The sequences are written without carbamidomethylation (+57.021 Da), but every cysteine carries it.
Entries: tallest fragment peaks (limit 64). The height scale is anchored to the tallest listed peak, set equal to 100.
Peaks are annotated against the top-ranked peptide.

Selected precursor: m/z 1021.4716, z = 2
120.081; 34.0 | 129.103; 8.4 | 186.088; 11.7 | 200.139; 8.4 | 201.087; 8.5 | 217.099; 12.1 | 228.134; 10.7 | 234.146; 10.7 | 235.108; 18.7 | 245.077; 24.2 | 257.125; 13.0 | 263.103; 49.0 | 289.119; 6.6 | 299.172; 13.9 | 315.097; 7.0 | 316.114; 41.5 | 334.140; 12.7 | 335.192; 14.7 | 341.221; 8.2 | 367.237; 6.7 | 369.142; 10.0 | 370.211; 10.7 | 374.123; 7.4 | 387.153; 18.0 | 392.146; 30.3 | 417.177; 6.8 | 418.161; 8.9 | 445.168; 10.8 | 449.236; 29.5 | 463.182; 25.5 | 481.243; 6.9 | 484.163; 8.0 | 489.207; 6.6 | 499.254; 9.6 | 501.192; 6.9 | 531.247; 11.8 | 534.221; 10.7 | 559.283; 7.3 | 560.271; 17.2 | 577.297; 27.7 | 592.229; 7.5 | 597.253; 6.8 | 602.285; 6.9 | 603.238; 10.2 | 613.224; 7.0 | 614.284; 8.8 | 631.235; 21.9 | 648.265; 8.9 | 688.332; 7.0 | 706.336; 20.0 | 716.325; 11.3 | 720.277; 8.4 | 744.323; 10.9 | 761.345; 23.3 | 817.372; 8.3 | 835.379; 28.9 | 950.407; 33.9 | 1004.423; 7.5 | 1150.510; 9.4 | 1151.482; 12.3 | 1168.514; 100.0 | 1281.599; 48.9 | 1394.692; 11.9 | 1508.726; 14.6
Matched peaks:
- y2, 234.146
- y3, 335.192
- y4, 449.236
- y5, 577.297
- y6, 706.336
- y7, 835.379
- y8, 950.407
- y10, 1168.514
- y11, 1281.599
- y12, 1394.692
- y13, 1508.726
- b2, 263.103
- b3, 392.146
- b4, 463.182
- b5, 534.221
- b6, 648.265
- b7, 761.345
- y1-H2O, 129.103
- y5-H2O, 559.283
- y5-NH3, 560.271
- y6-H2O, 688.332
- y7-H2O, 817.372
- y9-NH3, 1004.423
- y10-H2O, 1150.510
- y10-NH3, 1151.482
- b4-H2O, 445.168
- b6-NH3, 631.235
- b7-NH3, 744.323
- a2, 235.108
- int(AN), 186.088
- int(NL-CO), 200.139
- int(EA), 201.087
- int(NL), 228.134
- int(DE), 245.077
- int(AAN), 257.125
- int(ANL), 299.172
- int(DEA), 316.114
- int(FAD), 334.140
- int(NLI), 341.221
- int(EEQ-H2O), 369.142
- int(AANL), 370.211
- int(DEE), 374.123
- int(EEQ), 387.153
- int(EEQN), 501.192
- imm(F), 120.081
Possible identities:
#1 FDEAANLIFADEEQNTSK, 0.99
Precursor error: +0.5 ppm
Protein match: Cytochrome c oxidase, subunit CcoQ (VC_1440, Q9KS21)
Organism: Vibrio cholerae

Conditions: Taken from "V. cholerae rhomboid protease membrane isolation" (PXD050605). The sample originates from Vibrio cholerae O1 biovar El Tor str. N16961. Experimental condition: strain: N16961; material: membrane fraction; fraction: gel band 10. The digest was prepared with trypsin. These spectra were measured on Orbitrap Fusion Lumos.